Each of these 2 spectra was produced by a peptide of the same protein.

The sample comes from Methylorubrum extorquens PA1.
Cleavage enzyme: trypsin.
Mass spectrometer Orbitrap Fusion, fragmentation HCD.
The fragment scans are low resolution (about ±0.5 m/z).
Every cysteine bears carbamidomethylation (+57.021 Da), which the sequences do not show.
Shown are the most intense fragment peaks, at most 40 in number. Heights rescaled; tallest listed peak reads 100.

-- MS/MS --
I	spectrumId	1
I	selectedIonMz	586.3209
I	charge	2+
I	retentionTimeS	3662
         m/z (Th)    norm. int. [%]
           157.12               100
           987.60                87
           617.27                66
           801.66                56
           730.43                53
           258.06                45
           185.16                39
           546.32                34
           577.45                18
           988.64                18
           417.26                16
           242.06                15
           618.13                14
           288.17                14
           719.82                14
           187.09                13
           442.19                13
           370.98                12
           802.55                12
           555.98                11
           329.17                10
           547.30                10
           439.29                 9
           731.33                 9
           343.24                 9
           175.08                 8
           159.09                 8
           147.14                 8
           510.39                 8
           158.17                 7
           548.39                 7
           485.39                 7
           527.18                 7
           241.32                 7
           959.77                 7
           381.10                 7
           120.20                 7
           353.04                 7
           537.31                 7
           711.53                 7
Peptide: ALGEALAEELR
P(correct): 99%
Identified fragments: 175.08 y1 | 288.17 y2 | 417.26 y3 | 546.32 y4 | 617.27 y5 | 730.43 y6 | 801.66 y7 | 987.60 y9 | 185.16 b2 | 242.06 b3 | 442.19 b5 | 485.39 y9-H2O²⁺ | 537.31 b6-H2O | 343.24 a4 | 157.12 a2 or y1-H2O | 577.45 parent-H2O²⁺ | 547.30 y4 iso1 | 618.13 y5 iso1 | 731.33 y6 iso1 | 802.55 y7 iso1 | 988.64 y9 iso1

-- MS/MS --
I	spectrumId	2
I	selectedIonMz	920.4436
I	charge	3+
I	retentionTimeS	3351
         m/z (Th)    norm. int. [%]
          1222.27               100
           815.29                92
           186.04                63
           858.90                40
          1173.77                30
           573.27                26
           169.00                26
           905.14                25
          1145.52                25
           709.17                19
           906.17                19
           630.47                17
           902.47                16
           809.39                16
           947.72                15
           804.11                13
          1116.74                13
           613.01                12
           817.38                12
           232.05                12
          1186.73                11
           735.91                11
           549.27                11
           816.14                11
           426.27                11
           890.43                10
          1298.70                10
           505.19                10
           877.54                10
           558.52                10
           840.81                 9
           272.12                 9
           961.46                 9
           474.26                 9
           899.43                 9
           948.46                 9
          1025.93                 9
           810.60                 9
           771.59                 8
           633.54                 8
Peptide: GQMPGGPVNIEYVSANPTGPMHVGHGR
P(correct): 99%
Identified fragments: 232.05 y2 | 426.27 y4 | 890.43 y8 | 474.26 y9²⁺ | 1145.52 y11 | 573.27 y11²⁺ | 630.47 y12²⁺ | 709.17 y14²⁺ | 840.81 y16²⁺ | 905.14 y17²⁺ | 961.46 y18²⁺ | 1116.74 y21²⁺ | 1173.77 y23²⁺ | 1222.27 y24²⁺ | 815.29 y24³⁺ | 858.90 y25³⁺ | 186.04 b2 | 169.00 b2-NH3

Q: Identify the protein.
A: Arginine--tRNA ligase (argS, A9W7L3).

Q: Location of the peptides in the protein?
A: ALGEALAEELR (64-74), GQMPGGPVNIEYVSANPTGPMHVGHGR (116-142).

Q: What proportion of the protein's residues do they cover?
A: 6% of the sequence (38 out of 585 residues).